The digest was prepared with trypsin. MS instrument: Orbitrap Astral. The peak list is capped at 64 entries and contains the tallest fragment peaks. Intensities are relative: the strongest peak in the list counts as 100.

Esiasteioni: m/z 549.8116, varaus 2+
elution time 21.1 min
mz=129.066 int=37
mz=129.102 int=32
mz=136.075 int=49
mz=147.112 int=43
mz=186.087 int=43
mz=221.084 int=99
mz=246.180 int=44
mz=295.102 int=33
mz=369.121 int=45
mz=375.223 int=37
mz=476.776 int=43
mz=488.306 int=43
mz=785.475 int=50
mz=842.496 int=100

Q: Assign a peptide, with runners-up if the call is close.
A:
1. AGQGPSLIEVK | 0.99

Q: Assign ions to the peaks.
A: 842.496 = y8+ | 785.475 = y7+ | 246.180 = y2+ | 147.112 = y1+ | 476.776 = y9-H2O++ | 186.087 = GQ internal | 488.306 = y4+ | 375.223 = y3+ | 129.066 = b2+ | 129.102 = y1-H2O+

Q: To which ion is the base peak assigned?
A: m/z 842.496 is labelled y8+, which refers to the last 8 residues (GPSLIEVK), charge 1+.

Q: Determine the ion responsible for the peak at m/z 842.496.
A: Ion: y8+. m/z: 842.496. Corresponds to the last 8 residues (GPSLIEVK), charge 1+.

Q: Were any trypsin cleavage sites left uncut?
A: There are none.

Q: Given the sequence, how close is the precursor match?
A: The calculated value is m/z 549.8113, and the resulting error is +0.5 ppm.